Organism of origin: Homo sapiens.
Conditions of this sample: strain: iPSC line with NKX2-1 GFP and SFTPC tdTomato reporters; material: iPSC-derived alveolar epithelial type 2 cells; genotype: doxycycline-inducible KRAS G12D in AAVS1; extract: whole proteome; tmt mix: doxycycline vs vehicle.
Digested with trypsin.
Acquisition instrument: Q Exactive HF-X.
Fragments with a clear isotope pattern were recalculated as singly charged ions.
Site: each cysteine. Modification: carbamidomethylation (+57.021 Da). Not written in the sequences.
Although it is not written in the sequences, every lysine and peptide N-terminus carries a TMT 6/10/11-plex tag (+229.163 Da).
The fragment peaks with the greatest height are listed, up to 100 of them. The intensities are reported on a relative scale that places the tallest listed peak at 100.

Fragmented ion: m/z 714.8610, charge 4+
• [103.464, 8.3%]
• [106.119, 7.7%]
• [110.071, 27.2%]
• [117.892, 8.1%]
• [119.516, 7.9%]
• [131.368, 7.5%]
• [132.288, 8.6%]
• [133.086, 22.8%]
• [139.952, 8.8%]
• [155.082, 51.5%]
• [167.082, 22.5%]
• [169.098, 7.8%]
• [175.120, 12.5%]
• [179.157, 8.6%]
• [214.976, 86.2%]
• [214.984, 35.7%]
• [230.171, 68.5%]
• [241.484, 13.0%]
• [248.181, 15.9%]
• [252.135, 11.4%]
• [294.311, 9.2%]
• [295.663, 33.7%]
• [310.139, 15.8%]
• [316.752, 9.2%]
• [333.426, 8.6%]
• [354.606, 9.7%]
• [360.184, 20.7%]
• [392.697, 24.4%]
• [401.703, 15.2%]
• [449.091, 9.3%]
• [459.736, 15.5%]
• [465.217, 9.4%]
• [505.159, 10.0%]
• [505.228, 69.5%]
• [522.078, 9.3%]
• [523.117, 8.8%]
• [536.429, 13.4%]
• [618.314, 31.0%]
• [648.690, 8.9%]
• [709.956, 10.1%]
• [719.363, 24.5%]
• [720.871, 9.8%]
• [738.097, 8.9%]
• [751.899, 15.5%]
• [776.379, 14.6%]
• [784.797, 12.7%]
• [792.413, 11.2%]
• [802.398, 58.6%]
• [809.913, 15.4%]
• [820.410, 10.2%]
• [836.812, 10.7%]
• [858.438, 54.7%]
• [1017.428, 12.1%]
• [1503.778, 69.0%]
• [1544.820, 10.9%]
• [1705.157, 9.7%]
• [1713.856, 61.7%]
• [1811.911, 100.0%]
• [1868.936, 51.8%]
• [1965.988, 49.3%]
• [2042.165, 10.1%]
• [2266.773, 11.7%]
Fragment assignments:
175.120  y1
230.171  intact tag
252.135  internal PGP
310.139  internal PPD
505.228  b2
618.314  b3
719.363  b4
751.899  y10++
792.413  a5
802.398  b5-H2O
820.410  b5
858.438  internal PDQCK
1811.911  y13
1868.936  y14
1965.988  y15
Possible peptides:
1. CDITTAPGPPDQCKPPQVTCR (confidence 90%)
Modified residues: only the fixed ones
Elemental formula: C114[13C]8H200N32[15N]2O38S3
Monoisotopic mass: 2855.4134 Da
Error: +0.5 ppm
Explained intensity: 41%
From protein: Fibronectin type-III domain-containing protein 3A (FNDC3A, Q9Y2H6)
Organism: Homo sapiens
Measured neutral mass: 2855.415 Da
Order taken from the database: C1-D2, P9-D11, Q12-C20